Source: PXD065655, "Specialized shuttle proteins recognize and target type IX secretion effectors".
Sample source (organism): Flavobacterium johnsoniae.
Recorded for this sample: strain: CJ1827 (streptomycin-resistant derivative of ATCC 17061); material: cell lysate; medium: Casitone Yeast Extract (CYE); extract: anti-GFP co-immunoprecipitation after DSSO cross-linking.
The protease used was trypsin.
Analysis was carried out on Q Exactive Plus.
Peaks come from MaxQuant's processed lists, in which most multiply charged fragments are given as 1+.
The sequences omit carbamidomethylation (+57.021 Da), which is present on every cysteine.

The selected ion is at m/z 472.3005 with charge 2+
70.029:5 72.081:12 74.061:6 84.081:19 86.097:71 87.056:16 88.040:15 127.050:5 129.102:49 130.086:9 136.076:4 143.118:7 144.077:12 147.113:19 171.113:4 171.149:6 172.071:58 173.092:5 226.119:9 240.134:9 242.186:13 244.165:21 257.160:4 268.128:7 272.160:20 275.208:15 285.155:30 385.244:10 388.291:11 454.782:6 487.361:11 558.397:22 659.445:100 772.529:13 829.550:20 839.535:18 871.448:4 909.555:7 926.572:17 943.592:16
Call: NGITAVLKK (confidence 99%)
Modifications: none | Elemental formula: C42H78N12O12 | Intensity explained: 82% | Bond coverage: 8 of 8 | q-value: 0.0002 | Protein match: Large ribosomal subunit protein bL28 (rpmB, A5F9Z1) | Species: Flavobacterium johnsoniae
Identified fragments:
70.029 5 ?
72.081 12 V immonium
74.061 6 T immonium
84.081 19 K-NH3 immonium
86.097 71 L/I immonium
87.056 16 a1
88.040 15 ?
127.050 5 ?
129.102 49 y1-H2O
130.086 9 y1-NH3
136.076 4 ?
143.118 7 internal-GI-CO
144.077 12 a2
147.113 19 y1
171.113 4 internal-GI
171.149 6 ?
172.071 58 b2
173.092 5 internal-TA
226.119 9 ?
240.134 9 ?
242.186 13 internal-LK
244.165 21 ?
257.160 4 a3
268.128 7 b3-NH3
272.160 20 internal-GIT
275.208 15 y2
285.155 30 b3
385.244 10 internal-ITAV
388.291 11 y3
454.782 6 ?
487.361 11 y4
558.397 22 y5
659.445 100 y6
772.529 13 y7
829.550 20 y8
839.535 18 ?
871.448 4 ?
909.555 7 ?
926.572 17 ?
943.592 16 p